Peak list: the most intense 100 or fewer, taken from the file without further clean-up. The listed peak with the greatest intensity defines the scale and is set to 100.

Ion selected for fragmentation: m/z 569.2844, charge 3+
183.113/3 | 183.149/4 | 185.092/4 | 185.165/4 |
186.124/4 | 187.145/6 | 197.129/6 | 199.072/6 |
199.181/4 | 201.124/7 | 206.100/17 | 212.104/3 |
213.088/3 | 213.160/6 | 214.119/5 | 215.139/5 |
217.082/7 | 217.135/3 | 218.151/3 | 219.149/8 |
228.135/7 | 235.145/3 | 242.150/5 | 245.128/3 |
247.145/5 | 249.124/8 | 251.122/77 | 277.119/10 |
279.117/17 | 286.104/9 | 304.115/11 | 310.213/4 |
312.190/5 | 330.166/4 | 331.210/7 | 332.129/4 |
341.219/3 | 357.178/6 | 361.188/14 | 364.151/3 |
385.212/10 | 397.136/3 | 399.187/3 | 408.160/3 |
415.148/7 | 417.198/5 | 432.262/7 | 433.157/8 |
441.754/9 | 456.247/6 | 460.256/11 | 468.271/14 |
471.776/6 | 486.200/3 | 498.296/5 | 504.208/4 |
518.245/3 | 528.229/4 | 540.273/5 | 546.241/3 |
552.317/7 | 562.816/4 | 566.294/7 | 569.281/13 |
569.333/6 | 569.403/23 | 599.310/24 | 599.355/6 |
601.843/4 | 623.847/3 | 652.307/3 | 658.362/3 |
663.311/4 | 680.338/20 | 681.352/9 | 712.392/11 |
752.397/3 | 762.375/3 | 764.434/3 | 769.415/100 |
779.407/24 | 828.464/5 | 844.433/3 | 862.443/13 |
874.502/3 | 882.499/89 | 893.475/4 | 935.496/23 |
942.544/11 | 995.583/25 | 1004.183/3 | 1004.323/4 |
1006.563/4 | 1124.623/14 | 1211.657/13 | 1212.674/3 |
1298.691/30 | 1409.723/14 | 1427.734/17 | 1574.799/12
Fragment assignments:
y3	331.210
y4	468.271
y5	599.310
y6	712.392
y7	769.415
y7^2	385.212
y8	882.499
y8^2	441.754
y9	995.583
y9^2	498.296
y10	1124.623
y10^2	562.816
y11	1211.657
y12	1298.691
y13	1427.734
y14	1574.799
b2	279.117
b3	408.160
y13-H2O	1409.723
a2	251.122
internal-ES-H2O	199.072
internal-ES	217.082
internal-FE-CO	249.124
internal-FE	277.119
internal-ESS-H2O	286.104
internal-ESS	304.115
internal-SEI	330.166
internal-FES	364.151
internal-SSEI	417.198
internal-ESSE	433.157
Putative IDs:
- MFESSEIIGLMHGVR 0.99
Formula: C74H120N20O22S2 | Error: -0.8 ppm | Explained intensity: 56% | Bonds covered: 12 of 14 | Protein: Elongator complex protein 4 (ELP4, Q02884) | Residues: 301-315 | Taxon: Saccharomyces cerevisiae | Observed mass: 1704.831 Da

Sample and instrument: Sample source (organism): Saccharomyces cerevisiae. Experimental condition: material: affinity pull-down eluate. Proteins were subjected to digestion with trypsin. MS used: Orbitrap Fusion Lumos. Processing: isotope clusters collapsed and converted to charge 1; other peaks left as measured.